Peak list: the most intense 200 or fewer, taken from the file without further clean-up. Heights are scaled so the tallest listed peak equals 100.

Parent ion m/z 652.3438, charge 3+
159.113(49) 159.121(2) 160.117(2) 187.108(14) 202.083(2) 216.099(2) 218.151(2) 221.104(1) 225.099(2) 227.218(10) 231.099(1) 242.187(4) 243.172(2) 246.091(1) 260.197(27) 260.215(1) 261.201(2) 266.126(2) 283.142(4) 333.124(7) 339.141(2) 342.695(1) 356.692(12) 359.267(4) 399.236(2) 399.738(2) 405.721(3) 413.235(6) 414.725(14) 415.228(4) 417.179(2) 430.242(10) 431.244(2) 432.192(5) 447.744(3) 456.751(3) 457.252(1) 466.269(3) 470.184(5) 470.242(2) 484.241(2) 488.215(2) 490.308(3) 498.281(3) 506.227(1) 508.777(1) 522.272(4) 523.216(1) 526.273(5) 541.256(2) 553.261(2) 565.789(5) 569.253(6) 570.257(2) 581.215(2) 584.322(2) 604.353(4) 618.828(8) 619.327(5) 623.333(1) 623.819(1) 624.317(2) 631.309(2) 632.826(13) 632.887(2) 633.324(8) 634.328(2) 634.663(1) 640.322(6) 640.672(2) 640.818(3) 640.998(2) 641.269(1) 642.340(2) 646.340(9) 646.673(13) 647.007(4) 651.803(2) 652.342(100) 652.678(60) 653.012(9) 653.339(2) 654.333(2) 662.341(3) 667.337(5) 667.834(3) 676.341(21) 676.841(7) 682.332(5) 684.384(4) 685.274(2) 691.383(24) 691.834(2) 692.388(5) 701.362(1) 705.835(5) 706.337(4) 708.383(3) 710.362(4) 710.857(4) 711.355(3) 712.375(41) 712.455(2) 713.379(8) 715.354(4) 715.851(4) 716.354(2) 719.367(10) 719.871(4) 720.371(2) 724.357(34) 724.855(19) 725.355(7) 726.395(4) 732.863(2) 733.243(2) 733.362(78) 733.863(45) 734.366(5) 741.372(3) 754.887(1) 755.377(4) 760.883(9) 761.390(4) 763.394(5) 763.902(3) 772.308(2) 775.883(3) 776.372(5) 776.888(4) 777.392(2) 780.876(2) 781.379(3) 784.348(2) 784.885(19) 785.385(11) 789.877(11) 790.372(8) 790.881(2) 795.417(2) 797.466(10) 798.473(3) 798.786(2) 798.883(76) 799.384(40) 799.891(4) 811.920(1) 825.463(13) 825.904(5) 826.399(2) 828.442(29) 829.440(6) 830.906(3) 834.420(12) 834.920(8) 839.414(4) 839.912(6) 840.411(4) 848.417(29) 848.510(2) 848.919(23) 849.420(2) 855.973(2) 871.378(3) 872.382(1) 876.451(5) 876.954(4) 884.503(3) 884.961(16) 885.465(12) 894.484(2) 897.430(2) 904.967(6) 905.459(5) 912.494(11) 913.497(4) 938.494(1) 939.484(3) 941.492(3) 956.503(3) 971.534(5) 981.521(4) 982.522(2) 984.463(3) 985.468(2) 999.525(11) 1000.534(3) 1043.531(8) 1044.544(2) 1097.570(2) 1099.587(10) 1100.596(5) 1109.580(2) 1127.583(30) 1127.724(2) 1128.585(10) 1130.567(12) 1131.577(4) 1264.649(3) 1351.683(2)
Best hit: SVSRPGQISSQHSNMVLK
Posterior probability: 99%
Calculated monoisotopic mass: 1954.0054 Da
Mass error: +2.1 ppm
Matched intensity: 79%
Backbone bonds with an ion: 15 of 17
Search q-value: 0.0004
Protein match: Uncharacterized protein isoform X1 (LOC137489063, A0AC58IMU1)
Residues: 5359-5376
Observed mass: 1954.010 Da
Stretches of unproven order: S3-R4, P5-G6
Peak assignments: a2+ (159.113), a2+ iso1 (160.117), b2+ (187.108), int(SN) (202.083), int(SQ) (216.099), int(HS) (225.099), y2-H2O+ (242.187), y2-NH3+ (243.172), int(NM) (246.091), y2+ (260.197), y2+ iso1 (261.201), int(QH) (266.126), int(PGQ) (283.142), int(SNM) (333.124), int(HSN) (339.141), b7++ (356.692), y3+ (359.267), y7-H2O++ (405.721), b8++ (413.235), y7++ (414.725), y7++ iso1 (415.228), b4+ (430.242), b4+ iso1 (431.244), int(SNMV) (432.192), b9-H2O++ (447.744), b9++ (456.751), b9++ iso1 (457.252), int(HSNM) (470.184), y8-NH3++ (470.242), y4+ (490.308), y9++ (522.272), y10++ (565.789), b6+ (584.322), y5+ (604.353), y17+++ (623.333), b12-H2O++ (623.819), b12-NH3++ (624.317), b12++ (632.826), b12++ iso1 (633.324), p-H2O+++ (646.340), p-NH3+++ (646.673), p-NH3+++ iso1 (647.007), p+++ (652.342), p+++ iso1 (652.678), p+++ iso2 (653.012), b13-H2O++ (667.337), b13-H2O++ iso1 (667.834), b13++ (676.341), b13++ iso1 (676.841), a7+ (684.384), y6+ (691.383), y6+ iso1 (692.388), b7+ (712.375), b7+ iso1 (713.379), b14-H2O++ (724.357), b14-H2O++ iso1 (724.855), b14-H2O++ iso2 (725.355), b14++ (733.362), b14++ iso1 (733.863), b14++ iso2 (734.366), y14-NH3++ (754.887), y14++ (763.394), y14++ iso1 (763.902), b15-H2O++ (789.877), b15-H2O++ iso1 (790.372), b15-H2O++ iso2 (790.881), a8+ (797.466), a8+ iso1 (798.473), b15++ (798.883), b15++ iso1 (799.384), b15++ iso2 (799.891), b8+ (825.463), y7+ (828.442), y7+ iso1 (829.440), b16-H2O++ (839.414), b16-NH3++ (839.912), b16-NH3++ iso1 (840.411), b16++ (848.417), b16++ iso1 (848.919), b16++ iso2 (849.420), y16-NH3++ (876.451), y16-NH3++ iso1 (876.954), a9+ (884.503), y16++ (884.961), y16++ iso1 (885.465), b9-H2O+ (894.484), b17++ (904.967), b9+ (912.494), b9+ iso1 (913.497), y8-H2O+ (938.494), y8+ (956.503), a10+ (971.534), b10-H2O+ (981.521), b10-H2O+ iso1 (982.522), b10+ (999.525), b10+ iso1 (1000.534), y9+ (1043.531), a11+ (1099.587), a11+ iso1 (1100.596), b11-H2O+ (1109.580), b11+ (1127.583), b11+ iso1 (1128.585), y10+ (1130.567), y10+ iso1 (1131.577), b12+ (1264.649), b13+ (1351.683)

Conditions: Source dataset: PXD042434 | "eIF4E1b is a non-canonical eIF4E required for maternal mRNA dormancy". This sample is of Danio rerio origin. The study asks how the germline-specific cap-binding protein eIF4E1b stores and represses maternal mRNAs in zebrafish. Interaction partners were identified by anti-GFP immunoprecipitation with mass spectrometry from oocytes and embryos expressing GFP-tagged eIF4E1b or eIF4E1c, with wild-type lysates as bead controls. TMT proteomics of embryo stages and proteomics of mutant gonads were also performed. The enzyme used for digestion was trypsin. Fragmentation = HCD.